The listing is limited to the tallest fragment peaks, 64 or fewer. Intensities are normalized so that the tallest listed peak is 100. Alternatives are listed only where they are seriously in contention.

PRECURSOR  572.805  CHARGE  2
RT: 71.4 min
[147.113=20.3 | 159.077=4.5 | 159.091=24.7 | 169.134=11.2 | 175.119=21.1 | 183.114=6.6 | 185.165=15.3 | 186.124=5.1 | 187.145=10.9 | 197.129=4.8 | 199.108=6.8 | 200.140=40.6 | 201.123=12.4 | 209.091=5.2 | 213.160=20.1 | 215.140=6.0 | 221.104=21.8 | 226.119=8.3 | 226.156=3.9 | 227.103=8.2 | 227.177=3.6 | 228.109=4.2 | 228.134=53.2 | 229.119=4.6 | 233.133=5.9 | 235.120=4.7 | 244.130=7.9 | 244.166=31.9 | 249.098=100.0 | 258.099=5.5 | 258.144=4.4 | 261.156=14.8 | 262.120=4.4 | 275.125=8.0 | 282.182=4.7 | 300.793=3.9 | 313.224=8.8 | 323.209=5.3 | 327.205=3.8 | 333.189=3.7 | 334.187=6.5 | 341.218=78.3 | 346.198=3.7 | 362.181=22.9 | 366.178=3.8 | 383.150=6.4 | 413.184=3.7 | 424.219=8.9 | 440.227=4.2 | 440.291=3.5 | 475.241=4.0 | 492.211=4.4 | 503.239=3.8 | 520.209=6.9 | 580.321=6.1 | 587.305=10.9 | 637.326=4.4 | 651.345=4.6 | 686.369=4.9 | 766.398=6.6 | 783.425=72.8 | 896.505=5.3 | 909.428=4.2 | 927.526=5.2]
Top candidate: [Gln->pyro-Glu]-QHLPVFQHR
Conf.: 0.99
Modifications: cyclisation to pyroglutamate on the N-terminus | Chemical formula: C53H77N17O12 | Intensity explained: 33% | Bond coverage: 5 of 8 | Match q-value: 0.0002 | Taxon: Rattus norvegicus | Measured neutral mass: 1143.595 Da | Order not fixed by the main ion series: Q1-H2, F6-H8
What each peak is: 175.119 = y1; 221.104 = a2; 249.098 = b2; 334.187 = a3; 362.181 = b3; 587.305 = y4; 686.369 = y5; 766.398 = y6-NH3; 783.425 = y6; 896.505 = y7
Likely also present: MNHHPEWFNVYNK [z=3] - 147.113 = y1; 261.156 = y2; 383.150 = b3; 424.219 = y3; 520.209 = b4; 637.326 = y5

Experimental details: Source species: Rattus norvegicus. Sample conditions: strain: Sprague-Dawley; material: liver; treatment: disulfiram; dose: 100 mg/kg body weight; medium: standard diet; time: 12 weeks. Protein digestion was performed with trypsin. MS2 spectra: HCD, acquired on Q Exactive.